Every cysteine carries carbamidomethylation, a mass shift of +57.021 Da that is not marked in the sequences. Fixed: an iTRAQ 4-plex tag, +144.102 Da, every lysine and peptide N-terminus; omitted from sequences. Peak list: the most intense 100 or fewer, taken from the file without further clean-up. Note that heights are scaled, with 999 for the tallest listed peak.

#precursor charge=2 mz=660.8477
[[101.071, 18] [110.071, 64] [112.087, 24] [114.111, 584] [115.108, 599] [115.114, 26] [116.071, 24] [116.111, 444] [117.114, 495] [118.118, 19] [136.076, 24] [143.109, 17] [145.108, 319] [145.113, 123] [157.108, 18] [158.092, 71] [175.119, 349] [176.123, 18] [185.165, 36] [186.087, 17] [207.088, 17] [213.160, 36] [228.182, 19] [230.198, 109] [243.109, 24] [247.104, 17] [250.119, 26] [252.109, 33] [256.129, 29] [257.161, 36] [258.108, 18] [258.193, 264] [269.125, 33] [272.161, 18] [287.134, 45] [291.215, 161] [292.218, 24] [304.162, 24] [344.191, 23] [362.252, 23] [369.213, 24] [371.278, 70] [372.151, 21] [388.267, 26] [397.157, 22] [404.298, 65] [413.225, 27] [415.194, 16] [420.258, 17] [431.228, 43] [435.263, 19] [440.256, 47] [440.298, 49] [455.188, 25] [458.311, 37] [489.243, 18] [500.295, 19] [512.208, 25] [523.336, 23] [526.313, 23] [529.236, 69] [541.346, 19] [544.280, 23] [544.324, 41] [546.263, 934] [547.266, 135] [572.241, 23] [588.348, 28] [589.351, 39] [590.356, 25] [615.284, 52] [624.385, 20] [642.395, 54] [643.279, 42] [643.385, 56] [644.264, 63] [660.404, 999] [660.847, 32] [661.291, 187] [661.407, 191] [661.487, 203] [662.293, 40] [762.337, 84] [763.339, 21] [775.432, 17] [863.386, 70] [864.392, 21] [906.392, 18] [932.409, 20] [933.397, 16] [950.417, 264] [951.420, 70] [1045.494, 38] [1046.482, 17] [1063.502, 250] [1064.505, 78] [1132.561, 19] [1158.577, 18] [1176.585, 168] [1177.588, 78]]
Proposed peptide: IISTTN[+0.9840]GGQER - confident, 99%
Modifications: deamidation on N6
Chemical formula: C51[13C]3H93N16[15N]O21
Explained intensity: 64%
Taxon: Mus musculus
Marked peaks:
imm Q 101.071
imm R-NH3 112.087
reporter ion 114.111
reporter ion 115.108
reporter ion 115.114
reporter ion 116.111
reporter ion 117.114
reporter ion isotope 118.118
tag ion 145.108
y1-H2O+ 157.108
y1-NH3+ 158.092
y1+ 175.119
y1+ isotope 176.123
internal-GQ 186.087
a1+ 230.198
internal-GGQ 243.109
internal-QE 258.108
b1+ 258.193
y2-NH3+ 287.134
y2+ 304.162
b2+ 371.278
internal-GGQE 372.151
y3-NH3+ 415.194
b3-H2O+ 440.298
b3+ 458.311
y4+ 489.243
y5-NH3+ 529.236
b4-H2O+ 541.346
y5+ 546.263
y5+ isotope 547.266
b5-H2O+ 642.395
y6-H2O+ 643.279
y6-NH3+ 644.264
p++ 660.847
y7+ 762.337
y7+ isotope 763.339
b6+ 775.432
y8+ 863.386
y8+ isotope 864.392
y9-H2O+ 932.409
y9-NH3+ 933.397
y9+ 950.417
y9+ isotope 951.420
y10-H2O+ 1045.494
y10-NH3+ 1046.482
y10+ 1063.502
y10+ isotope 1064.505

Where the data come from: Sampled organism(s): Mus musculus. The sample: material: sperm; itraq mix: Cmtm4 knockout and wild type. Digestion of the proteins employed trypsin. Mass spectrometer used: Q Exactive.